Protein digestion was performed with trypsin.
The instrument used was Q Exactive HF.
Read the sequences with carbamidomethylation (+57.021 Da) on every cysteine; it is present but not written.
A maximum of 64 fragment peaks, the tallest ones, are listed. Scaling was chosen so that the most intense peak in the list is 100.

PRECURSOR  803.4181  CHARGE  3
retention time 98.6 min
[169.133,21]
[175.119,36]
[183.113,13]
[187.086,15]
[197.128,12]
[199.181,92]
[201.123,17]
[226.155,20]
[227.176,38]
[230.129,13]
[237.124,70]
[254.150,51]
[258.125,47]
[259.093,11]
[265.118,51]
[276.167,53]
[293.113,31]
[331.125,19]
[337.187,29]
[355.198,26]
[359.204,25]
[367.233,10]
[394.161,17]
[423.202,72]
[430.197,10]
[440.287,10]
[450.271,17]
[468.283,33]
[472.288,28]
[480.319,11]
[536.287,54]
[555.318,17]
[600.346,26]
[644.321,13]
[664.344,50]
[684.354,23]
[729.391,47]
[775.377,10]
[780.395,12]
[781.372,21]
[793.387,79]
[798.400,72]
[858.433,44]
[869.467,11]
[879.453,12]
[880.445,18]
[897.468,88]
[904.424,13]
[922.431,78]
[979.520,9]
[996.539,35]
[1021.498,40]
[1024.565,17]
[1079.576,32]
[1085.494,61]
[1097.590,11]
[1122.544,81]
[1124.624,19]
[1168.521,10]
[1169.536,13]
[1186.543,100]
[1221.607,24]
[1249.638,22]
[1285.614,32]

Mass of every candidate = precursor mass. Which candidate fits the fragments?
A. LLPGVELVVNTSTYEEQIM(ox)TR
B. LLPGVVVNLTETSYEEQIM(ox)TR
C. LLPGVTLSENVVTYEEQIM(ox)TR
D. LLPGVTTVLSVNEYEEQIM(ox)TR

Answer: C

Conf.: 0.99
Assigned peaks:
- 175.119: y1
- 199.181: a2
- 227.176: b2
- 254.150: internal PGV
- 276.167: y2
- 331.125: internal SEN
- 355.198: internal PGVT
- 359.204: y3-CH4SO
- 367.233: internal LPGV
- 394.161: internal TYE
- 423.202: y3
- 430.197: internal SENV
- 468.283: internal PGVTL
- 472.288: y4-CH4SO
- 480.319: b5
- 536.287: y4
- 555.318: internal PGVTLS
- 600.346: y5-CH4SO
- 664.344: y5
- 729.391: y6-CH4SO
- 775.377: y6-H2O
- 793.387: y6
- 858.433: y7-CH4SO
- 904.424: y7-H2O
- 922.431: y7
- 1021.498: y8-CH4SO
- 1024.565: b10
- 1085.494: y8
- 1122.544: y9-CH4SO
- 1168.521: y9-H2O
- 1186.543: y9
- 1221.607: y10-CH4SO
- 1285.614: y10